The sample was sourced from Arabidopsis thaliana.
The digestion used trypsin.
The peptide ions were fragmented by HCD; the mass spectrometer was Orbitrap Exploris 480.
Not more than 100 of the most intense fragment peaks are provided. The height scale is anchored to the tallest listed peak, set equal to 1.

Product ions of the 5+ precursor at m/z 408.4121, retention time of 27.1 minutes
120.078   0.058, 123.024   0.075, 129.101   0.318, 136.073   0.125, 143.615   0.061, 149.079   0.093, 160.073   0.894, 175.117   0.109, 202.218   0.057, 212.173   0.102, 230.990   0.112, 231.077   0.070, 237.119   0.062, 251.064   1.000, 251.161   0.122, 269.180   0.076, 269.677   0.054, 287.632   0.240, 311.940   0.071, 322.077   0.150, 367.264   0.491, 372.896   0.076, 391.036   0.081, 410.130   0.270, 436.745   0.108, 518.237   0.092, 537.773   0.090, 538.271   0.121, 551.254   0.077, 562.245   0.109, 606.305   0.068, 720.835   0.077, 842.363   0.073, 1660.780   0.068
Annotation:
| m/z | ion |
|---|---|
| 175.117 | y1 |
| 251.161 | y4++ |
| 436.745 | y7++ |
| 537.773 | y9++ |
| 606.305 | y10++ |
| 720.835 | y12++ |
Shortlist:
#1 LIKDQNDHSDLEEGIRR, probability 0.90
Modified residues: none
Chemical formula: C84H140N28O31
Theoretical neutral mass: 2037.0239 Da
Error: +0.1 ppm
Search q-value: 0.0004
Order not fixed by the main ion series: L1-Q5, N6-D7, S9-D10, L11-E13, G14-R16